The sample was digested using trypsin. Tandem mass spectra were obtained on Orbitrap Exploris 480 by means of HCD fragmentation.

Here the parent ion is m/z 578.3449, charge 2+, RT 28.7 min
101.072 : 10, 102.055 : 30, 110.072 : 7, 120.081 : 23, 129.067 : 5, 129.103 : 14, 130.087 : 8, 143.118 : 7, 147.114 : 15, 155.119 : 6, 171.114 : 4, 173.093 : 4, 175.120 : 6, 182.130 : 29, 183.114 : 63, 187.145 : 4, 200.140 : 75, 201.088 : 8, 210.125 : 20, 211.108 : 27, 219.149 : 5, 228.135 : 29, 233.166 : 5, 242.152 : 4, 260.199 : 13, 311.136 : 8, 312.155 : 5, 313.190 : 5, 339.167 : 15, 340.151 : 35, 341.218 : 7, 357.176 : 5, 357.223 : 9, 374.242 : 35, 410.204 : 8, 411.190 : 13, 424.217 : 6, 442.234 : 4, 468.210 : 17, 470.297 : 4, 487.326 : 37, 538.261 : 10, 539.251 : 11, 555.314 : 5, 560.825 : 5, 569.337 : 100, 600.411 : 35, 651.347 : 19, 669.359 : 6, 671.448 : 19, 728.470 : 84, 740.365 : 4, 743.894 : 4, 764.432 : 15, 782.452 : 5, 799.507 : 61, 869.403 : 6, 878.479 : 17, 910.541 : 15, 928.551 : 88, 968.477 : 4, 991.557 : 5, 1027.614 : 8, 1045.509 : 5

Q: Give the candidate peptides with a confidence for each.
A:
1. QVEAGALLNLK	99%

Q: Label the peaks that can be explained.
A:
101.072	a1
102.055	immonium E
129.067	int(AG)
129.103	y1-H2O
130.087	y1-NH3
147.114	y1
173.093	int(EA-CO)
200.140	a2
201.088	int(EA)
210.125	b2-H2O
211.108	b2-NH3
228.135	b2
242.152	int(GAL)
260.199	y2
313.190	int(AGAL)
339.167	b3-H2O
340.151	b3-NH3
341.218	int(LLN)
357.176	b3
374.242	y3
410.204	b4-H2O
411.190	b4-NH3
468.210	b5-NH3
470.297	y4-NH3
487.326	y4
538.261	b6-H2O
539.251	b6-NH3
569.337	prec-H2O++
600.411	y5
651.347	b7-H2O
669.359	b7
671.448	y6
728.470	y7
764.432	b8-H2O
782.452	b8
799.507	y8
878.479	b9-H2O
910.541	y9-H2O
928.551	y9
991.557	b10-H2O
1027.614	y10

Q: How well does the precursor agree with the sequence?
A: m/z (calc) = 578.3402; error = +8.1 ppm.